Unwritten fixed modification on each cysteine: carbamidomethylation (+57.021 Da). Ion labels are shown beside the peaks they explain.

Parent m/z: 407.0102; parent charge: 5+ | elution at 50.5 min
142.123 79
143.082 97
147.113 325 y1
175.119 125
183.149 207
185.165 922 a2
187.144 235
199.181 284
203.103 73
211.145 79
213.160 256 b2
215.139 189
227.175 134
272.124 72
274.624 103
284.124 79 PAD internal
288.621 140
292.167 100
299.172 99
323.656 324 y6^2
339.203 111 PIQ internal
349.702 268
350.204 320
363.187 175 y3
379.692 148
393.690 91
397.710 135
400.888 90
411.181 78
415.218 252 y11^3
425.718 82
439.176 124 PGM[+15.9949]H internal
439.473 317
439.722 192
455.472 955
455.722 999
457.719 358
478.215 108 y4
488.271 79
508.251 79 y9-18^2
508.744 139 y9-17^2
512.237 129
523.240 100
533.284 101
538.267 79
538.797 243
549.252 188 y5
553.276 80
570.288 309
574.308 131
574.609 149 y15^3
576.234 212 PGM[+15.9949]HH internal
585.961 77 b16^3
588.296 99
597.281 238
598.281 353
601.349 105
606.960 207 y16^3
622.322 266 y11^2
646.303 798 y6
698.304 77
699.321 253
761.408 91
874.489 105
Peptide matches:
1. VLPGM[+15.9949]HHPIQMKPADSEK (favoured)
2. VLPGMHHPIQM[+15.9949]KPADSEK (outside chance)
The doubt is over which residue is modified.
Protein's organism: Homo sapiens

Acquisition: The sample under study is from Homo sapiens. Sample details: material: glioblastoma cell line cells. Fragmentation by HCD.